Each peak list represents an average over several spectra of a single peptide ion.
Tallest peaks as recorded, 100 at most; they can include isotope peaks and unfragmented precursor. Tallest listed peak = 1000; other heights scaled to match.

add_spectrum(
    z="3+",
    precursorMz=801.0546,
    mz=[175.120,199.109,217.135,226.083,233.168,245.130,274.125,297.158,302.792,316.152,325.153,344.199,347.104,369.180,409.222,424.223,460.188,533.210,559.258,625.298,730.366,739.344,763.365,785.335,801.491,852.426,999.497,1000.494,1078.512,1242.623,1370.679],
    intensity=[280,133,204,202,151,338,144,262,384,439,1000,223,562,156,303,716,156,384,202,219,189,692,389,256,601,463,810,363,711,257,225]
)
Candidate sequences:
1. GEC[Carbamidomethyl]LVEPFVGAGSVFLNTDFSR (0.99)
Matched intensity: 48%
Bond coverage: 11 of 21
Source protein: DNA adenine methylase (dam, P0AEE8)
Protein's organism: Escherichia coli
Peak identities: 999.497: y8; 739.344: y6; 347.104: b3; 852.426: y7; 1000.494: y8 iso1; 245.130: int PF; 409.222: y3; 175.120: y1; 1242.623: y11; 1370.679: y13; 344.199: int PFV; 625.298: y5; 217.135: int PF-CO; 559.258: b5; 460.188: b4; 274.125: int C[Carbamidomethyl]L

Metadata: The sample was prepared from Escherichia coli. Fragmentation: HCD.